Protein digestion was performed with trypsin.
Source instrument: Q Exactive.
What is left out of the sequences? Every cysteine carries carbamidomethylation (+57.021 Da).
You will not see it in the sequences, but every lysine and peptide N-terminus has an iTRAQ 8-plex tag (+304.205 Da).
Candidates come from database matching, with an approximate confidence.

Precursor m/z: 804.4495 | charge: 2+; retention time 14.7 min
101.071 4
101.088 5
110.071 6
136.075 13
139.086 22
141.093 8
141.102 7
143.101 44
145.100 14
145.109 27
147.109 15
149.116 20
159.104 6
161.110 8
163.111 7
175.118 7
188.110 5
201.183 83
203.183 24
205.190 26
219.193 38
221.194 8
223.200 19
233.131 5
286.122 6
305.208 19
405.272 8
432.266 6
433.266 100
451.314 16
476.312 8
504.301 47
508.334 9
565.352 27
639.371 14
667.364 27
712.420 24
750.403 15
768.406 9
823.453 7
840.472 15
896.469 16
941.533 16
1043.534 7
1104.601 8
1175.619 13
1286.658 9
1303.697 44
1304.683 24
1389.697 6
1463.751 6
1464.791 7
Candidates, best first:
1. QAYTQFGGK: almost certain, 99%
Mods: only the fixed ones
Calculated mass: 1606.8929 Da
Share of listed intensity explained: 45%
Backbone bonds with an ion: 8 of 8
Precursor neutral mass: 1606.884 Da
Residues whose order the peaks leave open: none
Fragment ions:
- imm(Y), 136.075
- tag ion, 305.208
- a1, 405.272
- b1, 433.266
- y1, 451.314
- a2, 476.312
- b2, 504.301
- y2, 508.334
- y3, 565.352
- a3, 639.371
- b3, 667.364
- y4, 712.420
- b4-H2O, 750.403
- b4, 768.406
- y5-NH3, 823.453
- y5, 840.472
- b5, 896.469
- y6, 941.533
- b6, 1043.534
- y7, 1104.601
- y8, 1175.619